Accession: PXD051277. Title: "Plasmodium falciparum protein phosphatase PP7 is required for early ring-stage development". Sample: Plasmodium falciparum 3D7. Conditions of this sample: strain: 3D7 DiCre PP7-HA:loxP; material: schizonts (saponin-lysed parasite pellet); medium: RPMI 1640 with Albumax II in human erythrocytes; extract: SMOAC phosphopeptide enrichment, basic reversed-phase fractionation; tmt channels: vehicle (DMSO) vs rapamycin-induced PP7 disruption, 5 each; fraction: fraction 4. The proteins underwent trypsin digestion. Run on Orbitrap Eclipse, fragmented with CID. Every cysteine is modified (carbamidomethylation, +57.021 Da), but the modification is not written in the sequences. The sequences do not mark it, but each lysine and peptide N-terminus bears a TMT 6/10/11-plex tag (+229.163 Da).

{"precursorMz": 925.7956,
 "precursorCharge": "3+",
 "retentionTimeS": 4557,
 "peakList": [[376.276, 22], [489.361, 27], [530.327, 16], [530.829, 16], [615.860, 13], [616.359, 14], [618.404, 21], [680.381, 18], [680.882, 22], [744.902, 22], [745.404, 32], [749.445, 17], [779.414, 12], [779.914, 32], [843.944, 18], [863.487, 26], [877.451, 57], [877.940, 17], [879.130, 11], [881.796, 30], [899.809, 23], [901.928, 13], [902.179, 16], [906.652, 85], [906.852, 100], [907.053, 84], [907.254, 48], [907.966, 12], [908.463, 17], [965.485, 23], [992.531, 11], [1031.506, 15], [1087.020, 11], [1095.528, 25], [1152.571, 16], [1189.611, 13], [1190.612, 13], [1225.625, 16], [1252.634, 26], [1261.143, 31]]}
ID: TIKEEGNEES[Phospho]QENMELK, 99%
Modified residues: phosphorylation on S10
Precursor mass error: -0.2 ppm
Cleavages seen: 10 of 16
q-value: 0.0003
Protein match: U4/U6.U5 tri-snRNP-associated protein 2, putative (PF3D7_1317000, Q8I6Z8)
Location: 393-409
Measured neutral mass: 2774.365 Da
Stretches of unproven order: T1-E5, G6-N7, S10-Q11
Fragment ions: y1 (376.276); y2 (489.361); b5 2+ (530.327); b5 2+ 13C (530.829); b7 2+ (615.860); b7 2+ 13C (616.359); y3 (618.404); b8 2+ (680.381); b8 2+ 13C (680.882); b9 2+ (744.902); b9 2+ 13C (745.404); y4 (749.445); b10-H3PO4 2+ (779.414); y5 (863.487); b12-H3PO4 2+ (907.966); b12-H3PO4 2+ 13C (908.463); y6 (992.531); y8-H3PO4 (1189.611); y8-H3PO4 13C (1190.612)